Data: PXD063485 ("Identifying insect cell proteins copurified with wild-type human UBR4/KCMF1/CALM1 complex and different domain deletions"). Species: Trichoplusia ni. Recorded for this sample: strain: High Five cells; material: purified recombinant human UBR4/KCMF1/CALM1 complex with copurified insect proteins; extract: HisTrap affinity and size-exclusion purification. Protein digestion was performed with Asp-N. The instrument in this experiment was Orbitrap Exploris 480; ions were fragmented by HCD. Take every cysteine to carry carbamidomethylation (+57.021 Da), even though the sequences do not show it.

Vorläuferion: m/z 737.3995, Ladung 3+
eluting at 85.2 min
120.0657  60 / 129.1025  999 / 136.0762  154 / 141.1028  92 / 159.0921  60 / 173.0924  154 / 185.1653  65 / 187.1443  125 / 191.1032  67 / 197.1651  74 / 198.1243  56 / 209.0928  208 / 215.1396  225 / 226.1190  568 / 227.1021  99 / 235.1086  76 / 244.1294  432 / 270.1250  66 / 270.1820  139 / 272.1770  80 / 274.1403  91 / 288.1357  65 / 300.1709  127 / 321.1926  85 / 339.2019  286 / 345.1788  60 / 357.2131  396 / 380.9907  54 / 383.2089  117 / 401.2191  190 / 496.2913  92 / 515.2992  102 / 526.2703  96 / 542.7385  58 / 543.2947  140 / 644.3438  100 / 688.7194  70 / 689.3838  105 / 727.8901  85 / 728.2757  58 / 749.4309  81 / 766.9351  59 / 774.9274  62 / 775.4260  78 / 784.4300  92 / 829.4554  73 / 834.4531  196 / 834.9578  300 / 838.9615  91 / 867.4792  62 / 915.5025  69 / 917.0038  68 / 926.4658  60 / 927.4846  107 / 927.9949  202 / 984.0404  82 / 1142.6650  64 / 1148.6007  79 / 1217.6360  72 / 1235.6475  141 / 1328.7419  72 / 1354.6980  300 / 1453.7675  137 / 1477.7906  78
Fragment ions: y1 120.0657, y2 191.1032, y12 1354.6980, y13 1453.7675, y15++ 834.4531, y16++ 927.4846, y17++ 984.0404, b2 244.1294, b3 357.2131, b4 543.2947, b5 644.3438, y2-H2O 173.0924, y3-H2O 274.1403, y4-H2O 345.1788, y14-H2O++ 774.9274, b2-H2O 226.1190, b2-NH3 227.1021, b3-H2O 339.2019, b4-NH3 526.2703, b15-H2O++ 915.5025, a4 515.2992, internal TL-CO 187.1443, internal TL 215.1396, internal YA 235.1086, internal WT-H2O 270.1250, internal LW-CO 272.1770, internal WT 288.1357, internal LW 300.1709, internal LWT-H2O 383.2089, internal LWT 401.2191, Imm-Y 136.0762, Imm-W 159.0921, y14-H2O++ iso1 775.4260, y15++ iso1 834.9578
Candidates, best first:
1. DKLWTLVSEQSRLKYATAT	90%
Mods: none; Molecular formula: C99H160N26O31; Precursor error: +1.1 ppm; Intensity explained: 60%; Cleavages seen: 8 of 18; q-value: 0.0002; Measured neutral mass: 2209.177 Da; Order not fixed by the main ion series: D1-K2, S8-T17